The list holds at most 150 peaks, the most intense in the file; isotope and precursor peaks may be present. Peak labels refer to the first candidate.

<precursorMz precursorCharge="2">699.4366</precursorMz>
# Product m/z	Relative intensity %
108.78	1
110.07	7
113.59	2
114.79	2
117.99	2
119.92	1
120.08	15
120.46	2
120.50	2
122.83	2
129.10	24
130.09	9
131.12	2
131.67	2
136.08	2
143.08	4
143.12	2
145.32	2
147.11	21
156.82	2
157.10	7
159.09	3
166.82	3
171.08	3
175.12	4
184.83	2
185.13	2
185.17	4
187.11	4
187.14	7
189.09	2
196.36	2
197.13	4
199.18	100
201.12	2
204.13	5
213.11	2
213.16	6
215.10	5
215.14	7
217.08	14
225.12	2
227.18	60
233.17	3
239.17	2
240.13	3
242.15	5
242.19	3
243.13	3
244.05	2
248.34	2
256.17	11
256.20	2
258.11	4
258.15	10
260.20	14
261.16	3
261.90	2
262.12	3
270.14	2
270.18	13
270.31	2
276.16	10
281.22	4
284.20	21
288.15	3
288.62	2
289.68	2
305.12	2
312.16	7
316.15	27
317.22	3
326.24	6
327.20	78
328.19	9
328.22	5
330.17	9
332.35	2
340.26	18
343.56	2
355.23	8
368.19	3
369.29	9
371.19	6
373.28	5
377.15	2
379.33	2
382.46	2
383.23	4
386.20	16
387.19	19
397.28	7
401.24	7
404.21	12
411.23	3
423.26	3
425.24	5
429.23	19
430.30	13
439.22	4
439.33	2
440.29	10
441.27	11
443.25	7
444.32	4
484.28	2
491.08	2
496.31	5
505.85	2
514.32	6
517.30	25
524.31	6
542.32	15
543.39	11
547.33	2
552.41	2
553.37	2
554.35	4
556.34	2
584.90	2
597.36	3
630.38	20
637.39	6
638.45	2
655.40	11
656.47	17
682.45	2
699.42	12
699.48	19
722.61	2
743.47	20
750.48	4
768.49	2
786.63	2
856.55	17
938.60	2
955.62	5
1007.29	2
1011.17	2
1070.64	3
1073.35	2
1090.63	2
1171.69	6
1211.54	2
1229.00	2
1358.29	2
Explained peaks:
mz,ion
129.10,y1-H2O
130.09,y1-NH3
147.11,y1
185.17,int(VL-CO)
187.11,int(DV-CO)
187.14,int(LT-CO)
189.09,int(TD-CO)
197.13,int(LT-H2O)
199.18,a2
213.16,int(VL)
215.10,int(DV)
215.14,int(LT)
217.08,int(TD)
227.18,b2
242.15,int(LQ)
258.11,int(QE)
258.15,y2-H2O
276.16,y2
312.16,int(LTD-H2O)
316.15,int(TDV)
326.24,int(VLL)
328.19,int(DVL)
328.22,b3
330.17,int(LTD)
340.26,int(LLL)
355.23,int(LLQ)
371.19,int(LQE)
386.20,y3-H2O
387.19,y3-NH3
404.21,y3
425.24,b4-H2O
429.23,int(LTDV)
439.33,int(VLLL)
441.27,int(DVLL)
443.25,b4
484.28,int(LLQE)
514.32,a5
517.30,y4
524.31,b5-H2O
542.32,b5
630.38,y5
637.39,b6-H2O
655.40,b6
743.47,y6
750.48,b7-H2O
768.49,b7
856.55,y7
938.60,y8-NH3
955.62,y8
1070.64,y9
1171.69,y10
Possible sequences: {"LLTDVLLLLQEK": "99%"}
Modifications: none | Elemental formula: C65H116N14O19 | Monoisotopic mass: 1396.8541 Da | Mass error: +3.2 ppm | Matched intensity: 58% | Cleavages seen: 10 of 11 | Protein match: Rho guanine nucleotide exchange factor 18 (ARHGEF18, Q6ZSZ5) | Taxon: Homo sapiens | Observed mass: 1396.859 Da

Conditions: Biological source: Homo sapiens. Recorded for this sample: clinical group: histologically normal; time: adult; material: monocytes; extract: basic reversed-phase peptide fractionation; method: basic reversed-phase fractionation, LTQ Orbitrap Velos; fraction: 03. Ions fragmented via HCD.